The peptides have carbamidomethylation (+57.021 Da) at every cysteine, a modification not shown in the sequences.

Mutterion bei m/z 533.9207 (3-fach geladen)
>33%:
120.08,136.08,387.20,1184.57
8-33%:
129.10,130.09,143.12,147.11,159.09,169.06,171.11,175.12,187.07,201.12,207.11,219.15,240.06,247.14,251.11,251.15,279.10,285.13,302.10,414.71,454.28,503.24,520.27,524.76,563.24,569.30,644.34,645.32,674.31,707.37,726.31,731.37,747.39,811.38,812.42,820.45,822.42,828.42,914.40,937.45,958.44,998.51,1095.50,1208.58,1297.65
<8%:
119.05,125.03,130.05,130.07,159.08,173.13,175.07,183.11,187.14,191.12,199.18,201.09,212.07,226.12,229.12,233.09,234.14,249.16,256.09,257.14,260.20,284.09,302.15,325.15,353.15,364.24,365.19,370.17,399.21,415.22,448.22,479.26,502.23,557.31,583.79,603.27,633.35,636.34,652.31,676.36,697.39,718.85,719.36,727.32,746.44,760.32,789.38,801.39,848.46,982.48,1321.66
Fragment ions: y1 at 175.12, y3 at 387.20, y4 at 502.23, y5 at 603.27, y6 at 674.31, y7 at 811.38, y8 at 958.44, y9 at 1095.50, y10 at 1208.58, y11 at 1321.66, y12 2+ at 718.85, b2 at 279.10, b6 at 789.38, y3-NH3 at 370.17, a2 at 251.11, internal-ILH at 364.24, internal-DILH at 479.26, immonium F at 120.08, immonium Y at 136.08
ID: YDILHFHATDPDR
Confidence: 99%
Other possibilities: none found
Modifications: none
Molecular formula: C72H102N20O22
Error: -4.7 ppm
Bond coverage: 11 of 12
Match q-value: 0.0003
Taxon: Sordaria macrospora
Measured neutral mass: 1598.740 Da
Order not fixed by the main ion series: P11-D12

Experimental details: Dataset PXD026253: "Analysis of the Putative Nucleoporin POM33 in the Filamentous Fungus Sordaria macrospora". This one is from Sordaria macrospora. Peptides were generated by digestion with trypsin. Acquired on Q Exactive HF. The peak lists were processed by MaxQuant, which moves fragments of known charge to their 1+ m/z.